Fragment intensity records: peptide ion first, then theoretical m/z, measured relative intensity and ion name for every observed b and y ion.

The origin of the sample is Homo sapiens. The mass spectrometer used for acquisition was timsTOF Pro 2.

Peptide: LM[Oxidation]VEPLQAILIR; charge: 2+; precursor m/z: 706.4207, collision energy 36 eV
    261.127|86 "b2"
    360.195|47 "b3"
    401.287|85 "y3"
    489.238|69 "b4"
    514.371|59 "y4"
    585.408|100 "y5"
    699.375|62 "b6"
    826.551|67 "y7"
    827.433|73 "b7"
    923.604|74 "y8"
    1052.646|24 "y9"
    1151.715|70 "y10"

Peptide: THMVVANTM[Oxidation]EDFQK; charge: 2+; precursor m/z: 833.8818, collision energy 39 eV
    370.154|80 "b3"
    568.291|75 "b5"
    639.328|47 "b6"
    666.309|100 "y5"
    753.371|63 "b7"
    1099.472|42 "y9"
    1297.609|44 "y11"
    1428.650|38 "y12"

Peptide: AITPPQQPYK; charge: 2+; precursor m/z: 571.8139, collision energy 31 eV
    407.229|76 "y3"
    760.399|53 "y6"
    833.452|100 "b8"
    857.452|63 "y7"
    996.515|49 "b9"